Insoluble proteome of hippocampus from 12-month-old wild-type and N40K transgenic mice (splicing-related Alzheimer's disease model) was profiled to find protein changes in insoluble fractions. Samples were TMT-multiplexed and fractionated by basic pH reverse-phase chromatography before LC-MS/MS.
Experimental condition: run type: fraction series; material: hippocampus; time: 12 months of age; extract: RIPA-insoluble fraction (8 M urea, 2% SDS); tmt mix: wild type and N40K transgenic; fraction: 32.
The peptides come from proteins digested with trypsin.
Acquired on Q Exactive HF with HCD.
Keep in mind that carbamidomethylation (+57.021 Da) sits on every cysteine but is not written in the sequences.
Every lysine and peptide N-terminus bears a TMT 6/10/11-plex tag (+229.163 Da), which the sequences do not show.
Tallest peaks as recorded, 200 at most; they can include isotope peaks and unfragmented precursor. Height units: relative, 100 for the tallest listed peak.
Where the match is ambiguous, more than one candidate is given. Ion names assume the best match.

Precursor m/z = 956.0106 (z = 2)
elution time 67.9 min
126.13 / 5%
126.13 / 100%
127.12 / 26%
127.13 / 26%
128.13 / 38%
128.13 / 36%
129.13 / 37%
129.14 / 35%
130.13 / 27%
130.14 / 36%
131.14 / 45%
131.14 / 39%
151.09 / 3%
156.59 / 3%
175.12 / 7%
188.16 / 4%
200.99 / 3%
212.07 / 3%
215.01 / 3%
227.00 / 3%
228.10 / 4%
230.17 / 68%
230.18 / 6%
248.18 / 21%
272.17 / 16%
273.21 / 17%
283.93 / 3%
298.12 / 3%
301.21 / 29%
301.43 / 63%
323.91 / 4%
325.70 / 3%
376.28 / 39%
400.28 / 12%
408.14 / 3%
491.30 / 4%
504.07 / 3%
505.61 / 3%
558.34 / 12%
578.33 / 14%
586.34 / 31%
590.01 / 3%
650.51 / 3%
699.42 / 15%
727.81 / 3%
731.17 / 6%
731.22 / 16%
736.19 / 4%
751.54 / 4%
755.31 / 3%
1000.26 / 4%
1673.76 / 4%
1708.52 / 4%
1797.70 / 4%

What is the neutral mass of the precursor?
1910.007 Da, obtained as 2 × (m/z − 1.00728).

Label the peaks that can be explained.
376.28	y1
491.30	y2
578.33	y3
301.21	b1
400.28	b2
586.34	b4
699.42	b5
273.21	a1
558.34	a4
230.17	whole tag
126.13	reporter
126.13	reporter
127.12	reporter
127.13	reporter
128.13	reporter
128.13	reporter
129.13	reporter
129.14	reporter
130.13	reporter
130.14	reporter
131.14	reporter
131.14	reporter

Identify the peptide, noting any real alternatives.
AVGEIIQDYDSDK (confidence 0.99)

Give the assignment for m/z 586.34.
Assignment for m/z 586.34: b4, i.e. the first 4 residues (AVGE), charge 1+.

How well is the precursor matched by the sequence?
That is an error of +1.5 ppm, since the calculated m/z is 956.0092.

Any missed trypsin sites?
Zero missed sites.

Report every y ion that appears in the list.
y1, y2 and y3.